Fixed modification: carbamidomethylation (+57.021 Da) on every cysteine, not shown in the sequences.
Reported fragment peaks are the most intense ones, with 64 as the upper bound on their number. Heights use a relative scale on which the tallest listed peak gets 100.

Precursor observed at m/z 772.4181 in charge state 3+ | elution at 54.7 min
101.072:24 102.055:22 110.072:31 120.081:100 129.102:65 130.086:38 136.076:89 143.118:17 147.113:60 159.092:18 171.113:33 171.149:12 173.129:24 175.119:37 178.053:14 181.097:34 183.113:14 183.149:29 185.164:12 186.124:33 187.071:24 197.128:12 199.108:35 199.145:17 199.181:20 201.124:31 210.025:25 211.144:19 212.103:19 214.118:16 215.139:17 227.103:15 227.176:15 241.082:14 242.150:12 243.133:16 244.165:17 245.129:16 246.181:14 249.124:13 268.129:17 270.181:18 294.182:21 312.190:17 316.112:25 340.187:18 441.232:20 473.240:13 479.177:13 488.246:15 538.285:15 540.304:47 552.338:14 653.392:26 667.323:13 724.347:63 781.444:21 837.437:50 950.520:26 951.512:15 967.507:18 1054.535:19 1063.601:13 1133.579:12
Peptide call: TPIEVIQADSPTLIIGEEYVK (0.99)
Modifications: none | Molecular formula: C105H171N23O35 | Protein match: OTU domain-containing protein 6A (OTUD6A, Q7L8S5) | Location: 231-251
Fragment matches: 147.113 is y(1), 246.181 is y(2), 538.285 is y(4), 667.323 is y(5), 724.347 is y(6), 837.437 is y(7), 950.520 is y(8), 1063.601 is y(9), 199.108 is b(2), 312.190 is b(3), 441.232 is b(4), 540.304 is b(5), 653.392 is b(6), 781.444 is b(7), 967.507 is b(9), 1054.535 is b(10), 129.102 is y(1)-H2O, 130.086 is y(1)-NH3, 181.097 is b(2)-H2O, 294.182 is b(3)-H2O, 1133.579 is b(11)-H2O, 171.113 is a(2), 183.149 is int. PI-CO, 187.071 is int. AD, 197.128 is int. TL-H2O, 199.181 is int. LI-CO, 211.144 is int. PI, 215.139 is int. TL, 227.176 is int. LI, 242.150 is int. IQ, 243.133 is int. IE, 316.112 is int. GEE, 340.187 is int. PIE, 479.177 is int. GEEY, 552.338 is int. PIEVI, 101.072 is immonium Q, 102.055 is immonium E, 136.076 is immonium Y

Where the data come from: Organism: Homo sapiens. Sample details: material: ejaculated spermatozoa. Digestion of the proteins employed trypsin. Fragmentation mode: HCD.